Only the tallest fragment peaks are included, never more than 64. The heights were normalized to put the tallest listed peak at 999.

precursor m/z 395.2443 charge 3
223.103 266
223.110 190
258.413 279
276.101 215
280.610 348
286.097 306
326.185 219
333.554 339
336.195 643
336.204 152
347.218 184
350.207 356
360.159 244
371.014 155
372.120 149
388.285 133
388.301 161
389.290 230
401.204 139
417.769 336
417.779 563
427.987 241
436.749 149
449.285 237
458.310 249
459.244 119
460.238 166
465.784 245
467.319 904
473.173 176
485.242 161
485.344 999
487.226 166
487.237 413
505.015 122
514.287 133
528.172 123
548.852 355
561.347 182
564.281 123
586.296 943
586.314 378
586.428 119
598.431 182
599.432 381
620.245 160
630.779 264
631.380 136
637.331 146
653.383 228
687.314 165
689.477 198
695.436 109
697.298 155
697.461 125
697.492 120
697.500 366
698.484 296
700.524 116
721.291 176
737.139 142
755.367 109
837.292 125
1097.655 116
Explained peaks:
388.285,y3 +IKK
485.344,y4 +P
598.431,y5 +I
697.500,y6 +V
417.779,y7^2+ +H
467.319,y8^2+ +V
548.852,y9^2+ +Y
487.226,b4
586.296,b5 +V
223.110,a2
336.204,int(VHV)
449.285,int(VHVI)
Top hit: SYVHVIPIKK (99%)
PTMs: none; Formula: C57H94N14O13; Precursor error: -1.2 ppm; Bond coverage: 7 of 9; Protein: Cdc6 C-terminal domain-containing protein (NEF87_004009, A0ABY6HW33); Position in protein: 60-69; Taxon: Candidatus Lokiarchaeum; Order not fixed by the main ion series: I8-K10

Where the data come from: Organism(s): Candidatus Lokiarchaeum ossiferum. Recorded for this sample: material: formaldehyde-crosslinked cell lysate; treatment: anti-Lokiactin antibody pull-down; extract: immunoprecipitation, on-bead digest. Proteolytic enzyme: trypsin. Analysis was carried out on timsTOF HT.